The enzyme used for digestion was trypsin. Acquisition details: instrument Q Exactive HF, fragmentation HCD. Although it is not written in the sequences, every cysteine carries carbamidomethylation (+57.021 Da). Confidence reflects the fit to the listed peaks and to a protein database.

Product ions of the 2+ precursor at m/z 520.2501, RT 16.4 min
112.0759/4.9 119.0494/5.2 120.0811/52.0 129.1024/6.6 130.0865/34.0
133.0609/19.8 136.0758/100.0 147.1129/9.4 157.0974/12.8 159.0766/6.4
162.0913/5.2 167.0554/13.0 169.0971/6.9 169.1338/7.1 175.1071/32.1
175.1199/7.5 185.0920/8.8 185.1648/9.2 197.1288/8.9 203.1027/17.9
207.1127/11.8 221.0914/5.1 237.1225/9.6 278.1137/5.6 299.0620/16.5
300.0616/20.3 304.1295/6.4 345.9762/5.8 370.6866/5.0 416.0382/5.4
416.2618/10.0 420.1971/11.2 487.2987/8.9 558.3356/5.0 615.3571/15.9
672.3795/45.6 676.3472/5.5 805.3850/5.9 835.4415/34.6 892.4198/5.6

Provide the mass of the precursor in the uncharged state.
Taking the proton mass 1.00728 off the m/z and then multiplying by 2 gives 1038.486 Da.

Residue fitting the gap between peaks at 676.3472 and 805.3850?
For a gap of 129.0378, the match is glutamate (E), with residue mass 129.0426.

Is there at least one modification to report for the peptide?
Negative.

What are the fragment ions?
147.1129 = y1, 676.3472 = y6, 805.3850 = y7, 892.4198 = y8, 129.1024 = y1-H2O, 130.0865 = y1-NH3, 207.1127 = a2, 120.0811 = immonium F

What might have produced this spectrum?
FSETAEVEK (0.99)

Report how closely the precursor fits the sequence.
The calculated m/z comes out at 520.2508, for an error of -1.3 ppm.

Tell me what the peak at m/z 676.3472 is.
m/z 676.3472 is y6: the last 6 residues (TAEVEK), charge 1+.

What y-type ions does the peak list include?
y1, y6, y7 and y8.

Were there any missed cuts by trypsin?
No missed cleavages.